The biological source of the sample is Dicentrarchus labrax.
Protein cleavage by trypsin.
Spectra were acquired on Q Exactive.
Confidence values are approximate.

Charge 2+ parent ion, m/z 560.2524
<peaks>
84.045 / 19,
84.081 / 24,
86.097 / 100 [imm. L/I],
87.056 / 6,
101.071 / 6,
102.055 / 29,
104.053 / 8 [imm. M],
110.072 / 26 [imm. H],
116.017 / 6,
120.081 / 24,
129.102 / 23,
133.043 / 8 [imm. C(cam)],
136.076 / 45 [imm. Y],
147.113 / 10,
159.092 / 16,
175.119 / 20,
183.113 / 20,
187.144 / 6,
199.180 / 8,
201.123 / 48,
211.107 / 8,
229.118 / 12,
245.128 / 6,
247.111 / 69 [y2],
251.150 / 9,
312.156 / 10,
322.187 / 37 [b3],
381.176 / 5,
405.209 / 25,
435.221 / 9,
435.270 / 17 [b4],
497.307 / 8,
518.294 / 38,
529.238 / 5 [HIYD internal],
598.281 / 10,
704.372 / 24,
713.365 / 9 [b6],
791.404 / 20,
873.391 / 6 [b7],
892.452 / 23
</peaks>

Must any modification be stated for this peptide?
Yes, record carbamidomethylation on C7.

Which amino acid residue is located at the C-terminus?
M, methionine.

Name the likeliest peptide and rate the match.
AIHIYDC[Carbamidomethyl]PM
Match confidence: 99%
Apparently also in the isolation window: EVTSWITER [z=2] - y1 175.12, b2 229.12, y3 405.21, y4 518.29, y5 704.37, y6 791.40, y7 892.45